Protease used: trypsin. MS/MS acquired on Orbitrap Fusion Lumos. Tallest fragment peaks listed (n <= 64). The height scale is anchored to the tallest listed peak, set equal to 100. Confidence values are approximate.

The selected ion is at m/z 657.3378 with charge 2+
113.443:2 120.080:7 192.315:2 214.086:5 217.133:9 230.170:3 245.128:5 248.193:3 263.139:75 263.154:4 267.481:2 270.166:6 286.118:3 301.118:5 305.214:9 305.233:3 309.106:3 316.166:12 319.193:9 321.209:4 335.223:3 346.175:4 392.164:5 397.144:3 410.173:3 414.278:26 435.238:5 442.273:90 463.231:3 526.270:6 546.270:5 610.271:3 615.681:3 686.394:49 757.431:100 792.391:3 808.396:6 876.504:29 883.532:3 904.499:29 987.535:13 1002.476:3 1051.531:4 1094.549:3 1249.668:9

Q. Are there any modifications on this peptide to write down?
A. Yes. What should be reported: a TMTpro tag on the N-terminus and oxidation on M6.

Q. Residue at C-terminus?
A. F = phenylalanine.

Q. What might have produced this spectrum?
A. (tmtpro)-HPFAFM(ox)PF
Chance of being right: 98%
Alternative assignments: -

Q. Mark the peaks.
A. 120.080 (F immonium), 245.128 (y2-H2O), 263.139 (y2), 305.214 (cleaved tag), 316.166 (PFA internal), 346.175 (y3-CH4SO), 392.164 (y3-H2O), 410.173 (y3), 414.278 (a1), 442.273 (b1), 463.231 (PFAF internal), 526.270 (b6(2+)), 610.271 (PFAFM(ox) internal), 686.394 (b3), 757.431 (b4), 808.396 (y7-CH4SO), 876.504 (a5), 904.499 (b5), 987.535 (b6-CH4SO), 1051.531 (b6)

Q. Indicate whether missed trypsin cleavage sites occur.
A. No missed cleavages.